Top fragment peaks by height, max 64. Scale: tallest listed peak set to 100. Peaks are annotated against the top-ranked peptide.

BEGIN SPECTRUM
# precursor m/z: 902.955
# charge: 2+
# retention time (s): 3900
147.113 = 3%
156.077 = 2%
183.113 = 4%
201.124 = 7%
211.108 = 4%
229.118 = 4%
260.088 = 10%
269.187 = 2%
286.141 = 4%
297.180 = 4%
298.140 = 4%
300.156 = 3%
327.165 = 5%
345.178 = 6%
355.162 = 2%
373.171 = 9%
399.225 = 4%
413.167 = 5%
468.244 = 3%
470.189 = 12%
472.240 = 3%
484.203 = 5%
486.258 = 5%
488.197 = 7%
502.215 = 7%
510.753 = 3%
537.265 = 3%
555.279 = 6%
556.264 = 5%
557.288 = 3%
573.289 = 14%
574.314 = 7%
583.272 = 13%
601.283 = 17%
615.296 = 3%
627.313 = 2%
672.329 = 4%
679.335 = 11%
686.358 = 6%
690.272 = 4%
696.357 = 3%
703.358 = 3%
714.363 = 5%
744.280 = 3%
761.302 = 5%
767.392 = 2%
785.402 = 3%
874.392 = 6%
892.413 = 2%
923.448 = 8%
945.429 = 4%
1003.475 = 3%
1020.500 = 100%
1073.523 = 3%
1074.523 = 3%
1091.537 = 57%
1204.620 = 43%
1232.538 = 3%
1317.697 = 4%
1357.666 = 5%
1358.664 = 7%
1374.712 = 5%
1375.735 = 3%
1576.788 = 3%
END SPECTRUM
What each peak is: {"147.113": "y(1)", "201.124": "a(2)", "211.108": "b(2)-H2O", "229.118": "b(2)", "260.088": "int. SDG", "286.141": "int. DGI", "298.140": "b(3)-H2O", "373.171": "int. SDGI", "399.225": "int. DGII", "413.167": "b(4)-H2O", "470.189": "b(5)-H2O", "488.197": "b(5)", "510.753": "y(9)++", "537.265": "y(10)-H2O++", "557.288": "y(5)-NH3", "573.289": "a(6)", "574.314": "y(5)", "583.272": "b(6)-H2O", "601.283": "b(6)", "690.272": "int. PGYENE", "696.357": "b(7)-H2O", "703.358": "y(6)", "714.363": "b(7)", "767.392": "b(8)-H2O", "785.402": "b(8)", "923.448": "y(8)", "1003.475": "y(9)-NH3", "1020.500": "y(9)", "1073.523": "y(10)-H2O", "1074.523": "y(10)-NH3", "1091.537": "y(10)", "1204.620": "y(11)", "1317.697": "y(12)", "1374.712": "y(13)", "1576.788": "y(15)"}
Shortlist: {"EVSDGIIAPGYENEALK": "99%"}
Modified residues: none
Chemical formula: C79H125N19O29
Bond coverage: 10 of 16
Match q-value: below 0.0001
Taxon: Bos taurus
Neutral mass: 1803.895 Da

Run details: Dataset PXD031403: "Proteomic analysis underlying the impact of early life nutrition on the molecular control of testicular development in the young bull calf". Material from Bos taurus was analysed. Sample details: material: testes parenchyma. For digestion, trypsin was used. The measurements used Q Exactive as the mass spectrometer and HCD for fragmentation.